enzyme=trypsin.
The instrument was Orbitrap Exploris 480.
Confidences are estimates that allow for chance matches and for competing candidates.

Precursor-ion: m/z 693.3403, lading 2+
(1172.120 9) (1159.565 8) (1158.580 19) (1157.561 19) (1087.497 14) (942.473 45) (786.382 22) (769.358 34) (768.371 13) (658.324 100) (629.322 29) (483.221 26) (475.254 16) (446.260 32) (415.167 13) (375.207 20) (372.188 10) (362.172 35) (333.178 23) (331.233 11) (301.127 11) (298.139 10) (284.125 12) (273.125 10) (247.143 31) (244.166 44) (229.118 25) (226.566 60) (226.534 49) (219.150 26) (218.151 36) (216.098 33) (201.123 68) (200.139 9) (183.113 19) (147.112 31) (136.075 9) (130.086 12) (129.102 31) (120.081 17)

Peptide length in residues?
Length: 13 residues.

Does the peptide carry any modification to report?
Modifications to report: none.

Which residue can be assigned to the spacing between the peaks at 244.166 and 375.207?
Spacing 131.041 -> methionine (M), residue mass 131.040.

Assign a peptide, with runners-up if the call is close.
EVSQGVQPGEMPK
Estimated probability: 0.99

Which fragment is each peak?
147.112 y1 | 244.166 y2 | 375.207 y3 | 658.324 y6 | 786.382 y7 | 942.473 y9 | 1157.561 y11 | 229.118 b2 | 129.102 y1-H2O | 130.086 y1-NH3 | 768.371 y7-H2O | 769.358 y7-NH3 | 298.139 b3-H2O | 483.221 b5-H2O | 201.123 a2 | 216.098 int SQ | 284.125 int PGE | 372.188 int VSQG | 415.167 int PGEM

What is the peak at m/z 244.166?
It is y2 at m/z 244.166: the last 2 residues (PK), charge 1+.